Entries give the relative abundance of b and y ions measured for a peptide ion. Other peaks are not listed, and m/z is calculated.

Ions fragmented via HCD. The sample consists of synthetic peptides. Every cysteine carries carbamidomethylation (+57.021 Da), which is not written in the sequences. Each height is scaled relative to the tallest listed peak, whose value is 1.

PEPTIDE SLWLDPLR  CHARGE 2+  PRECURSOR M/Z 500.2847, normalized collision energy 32
[
175.119 | 0.081 y(1)
201.123 | 0.165 b(2)
288.203 | 0.009 y(2)
385.256 | 1.000 y(3)
387.203 | 0.101 b(3)
400.227 | 0.050 y(6)^2
500.283 | 0.522 y(4)
500.287 | 0.522 b(4)
613.367 | 0.541 y(5)
615.314 | 0.004 b(5)
799.446 | 0.717 y(6)
]

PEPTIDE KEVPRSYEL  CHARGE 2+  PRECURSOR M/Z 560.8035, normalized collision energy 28
[
132.102 | 0.076 y(1)
258.145 | 0.073 b(2)
261.145 | 0.016 y(2)
357.213 | 0.234 b(3)
430.735 | 0.031 b(7)^2
432.235 | 0.016 y(7)^2
495.256 | 0.292 b(8)^2
511.240 | 0.008 y(4)
610.367 | 0.017 b(5)
667.341 | 0.027 y(5)
697.399 | 0.010 b(6)
764.394 | 1.000 y(6)
860.462 | 0.057 b(7)
863.462 | 0.759 y(7)
989.505 | 0.116 b(8)
992.505 | 0.935 y(8)
]

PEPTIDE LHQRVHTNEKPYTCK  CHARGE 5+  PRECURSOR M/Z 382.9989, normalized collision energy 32
[
147.113 | 0.157 y(1)
251.150 | 0.351 b(2)
257.817 | 0.063 b(6)^3
268.159 | 0.043 b(4)^2
307.143 | 0.517 y(2)
334.657 | 0.601 y(5)^2
379.209 | 0.051 b(3)
386.222 | 0.130 b(6)^2
408.191 | 0.771 y(3)
447.578 | 0.048 b(11)^3
493.768 | 0.125 b(8)^2
520.247 | 0.128 y(8)^2
535.310 | 0.088 b(4)
554.279 | 0.069 y(13)^3
558.289 | 0.141 b(9)^2
570.771 | 0.059 y(9)^2
571.254 | 0.509 y(4)
634.378 | 0.074 b(5)
668.307 | 1.000 y(5)
]

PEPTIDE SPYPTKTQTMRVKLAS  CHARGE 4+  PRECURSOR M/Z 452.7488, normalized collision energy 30
[
106.050 | 0.167 y(1)
177.087 | 0.051 y(2)
185.092 | 0.171 b(2)
337.221 | 0.007 y(6)^2
348.155 | 0.050 b(3)
418.266 | 0.015 y(4)
421.580 | 0.019 y(11)^3
453.265 | 0.432 y(8)^2
455.262 | 0.030 y(12)^3
487.613 | 1.000 y(13)^3
506.941 | 0.031 b(13)^3
517.295 | 0.044 y(9)^2
541.968 | 0.330 y(14)^3
567.819 | 0.122 y(10)^2
568.315 | 0.085 b(15)^3
574.319 | 0.069 y(15)^3
631.866 | 0.158 y(11)^2
682.390 | 0.198 y(12)^2
730.916 | 0.248 y(13)^2
812.448 | 0.016 y(14)^2
905.524 | 0.014 y(8)
1134.630 | 0.023 y(10)
]

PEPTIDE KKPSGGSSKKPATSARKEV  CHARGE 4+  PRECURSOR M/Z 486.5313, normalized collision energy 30
[
118.086 | 0.009 y(1)
129.102 | 0.268 b(2)^2
257.197 | 0.083 b(2)
365.198 | 0.031 b(8)^2
395.725 | 0.014 y(7)^2
429.246 | 0.018 b(9)^2
434.589 | 0.010 y(12)^3
479.769 | 0.163 y(9)^2
482.607 | 0.010 y(14)^3
501.614 | 0.019 y(15)^3
530.625 | 0.043 y(16)^3
543.817 | 0.031 y(10)^2
562.976 | 1.000 y(17)^3
605.674 | 0.136 y(18)^3
607.864 | 0.011 y(11)^2
689.394 | 0.022 y(6)
694.896 | 0.011 y(13)^2
723.407 | 0.011 y(14)^2
729.389 | 0.042 b(8)
751.918 | 0.090 y(15)^2
790.442 | 0.029 y(7)
795.434 | 0.127 y(16)^2
843.960 | 0.017 y(17)^2
857.484 | 0.009 b(9)
861.479 | 0.020 y(8)
958.532 | 0.062 y(9)
]

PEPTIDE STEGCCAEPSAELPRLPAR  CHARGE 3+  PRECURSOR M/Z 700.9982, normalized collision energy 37
[
175.119 | 0.297 y(1)
189.087 | 0.123 b(2)
246.156 | 0.023 y(2)
343.209 | 0.072 y(3)
375.151 | 0.020 b(4)
411.769 | 0.146 y(7)^2
456.293 | 0.036 y(4)
511.809 | 0.026 y(9)^2
603.851 | 1.000 y(11)^2
668.373 | 0.197 y(12)^2
703.891 | 0.366 y(13)^2
709.447 | 0.041 y(6)
783.906 | 0.396 y(14)^2
863.922 | 0.099 y(15)^2
892.433 | 0.248 y(16)^2
956.954 | 0.073 y(17)^2
1206.695 | 0.035 y(11)
]